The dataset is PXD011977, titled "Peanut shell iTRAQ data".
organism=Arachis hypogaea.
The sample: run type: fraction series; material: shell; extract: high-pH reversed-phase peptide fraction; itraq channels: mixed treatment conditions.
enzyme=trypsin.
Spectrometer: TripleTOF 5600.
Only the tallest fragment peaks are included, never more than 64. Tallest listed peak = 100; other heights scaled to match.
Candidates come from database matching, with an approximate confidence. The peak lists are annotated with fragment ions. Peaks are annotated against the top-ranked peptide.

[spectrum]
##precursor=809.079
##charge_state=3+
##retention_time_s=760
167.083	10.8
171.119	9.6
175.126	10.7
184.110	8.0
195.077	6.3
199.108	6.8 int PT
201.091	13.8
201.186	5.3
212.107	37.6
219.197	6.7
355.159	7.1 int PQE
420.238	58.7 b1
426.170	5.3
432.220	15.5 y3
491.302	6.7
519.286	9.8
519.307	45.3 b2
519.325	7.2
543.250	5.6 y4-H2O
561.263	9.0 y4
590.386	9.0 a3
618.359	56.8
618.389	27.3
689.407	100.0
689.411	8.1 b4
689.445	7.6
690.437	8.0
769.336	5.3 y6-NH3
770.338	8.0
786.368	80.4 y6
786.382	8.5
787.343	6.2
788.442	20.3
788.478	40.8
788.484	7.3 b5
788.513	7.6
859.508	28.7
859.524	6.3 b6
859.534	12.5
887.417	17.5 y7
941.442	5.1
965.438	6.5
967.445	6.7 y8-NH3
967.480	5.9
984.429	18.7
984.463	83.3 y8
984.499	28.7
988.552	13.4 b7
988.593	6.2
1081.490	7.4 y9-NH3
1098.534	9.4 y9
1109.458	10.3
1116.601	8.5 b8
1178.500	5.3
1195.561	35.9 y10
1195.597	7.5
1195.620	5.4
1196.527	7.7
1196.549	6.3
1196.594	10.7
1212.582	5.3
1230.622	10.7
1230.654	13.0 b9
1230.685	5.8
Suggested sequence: [iTRAQ8plex]-DVVAVAEQNPNPTPQEQER
Probability correct: 0.99
PTMs: an iTRAQ 8-plex tag on the N-terminus | Molecular formula: C95[13C]7H165N30[15N]O37 | Matched intensity: 43% | Bond coverage: 14 of 18 | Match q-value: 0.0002 | Order not fixed by the main ion series: V3-A4, P14-Q15, Q17-R19